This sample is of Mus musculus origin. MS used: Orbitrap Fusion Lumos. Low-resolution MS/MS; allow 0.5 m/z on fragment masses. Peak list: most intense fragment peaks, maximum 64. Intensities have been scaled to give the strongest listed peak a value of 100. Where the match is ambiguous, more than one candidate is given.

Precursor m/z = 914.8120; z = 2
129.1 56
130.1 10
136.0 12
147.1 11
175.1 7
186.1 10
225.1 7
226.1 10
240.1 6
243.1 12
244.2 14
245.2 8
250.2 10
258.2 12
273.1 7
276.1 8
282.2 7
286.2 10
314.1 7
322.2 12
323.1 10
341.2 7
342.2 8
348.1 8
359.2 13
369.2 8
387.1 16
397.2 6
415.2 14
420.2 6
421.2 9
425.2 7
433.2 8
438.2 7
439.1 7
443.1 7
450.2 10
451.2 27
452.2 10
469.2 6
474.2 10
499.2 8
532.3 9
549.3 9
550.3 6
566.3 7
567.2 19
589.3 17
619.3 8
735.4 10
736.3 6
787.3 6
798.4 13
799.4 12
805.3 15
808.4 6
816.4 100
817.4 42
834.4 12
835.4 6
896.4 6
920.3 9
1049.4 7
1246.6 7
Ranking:
  SGKNS[Phospho]QEDSEDS[Phospho]EEK (55%)
  S[Phospho]GKNSQEDSEDS[Phospho]EEK (30%)
  SGKNS[Phospho]QEDS[Phospho]EDSEEK (5%)
The site of the modification is ambiguous.
From protein: Nuclear ubiquitous casein and cyclin-dependent kinase substrate 1 (Nucks1, Q80XU3) | Residues: 50-64 | Observed mass: 1827.609 Da
Ions assigned for the leading candidate:
y6 816.4
y1-H2O 129.1
y6 M+1 817.4
y5-H3PO4 589.3
b4 387.1
y7-H3PO4 805.3
a4 359.2
y6-H2O 798.4
y2-H2O 258.2
y1 147.1
y4-H3PO4 474.2
y8-H3PO4 920.3
y2 276.1
b4-H2O 369.2
y9-H3PO4 1049.4
b3 273.1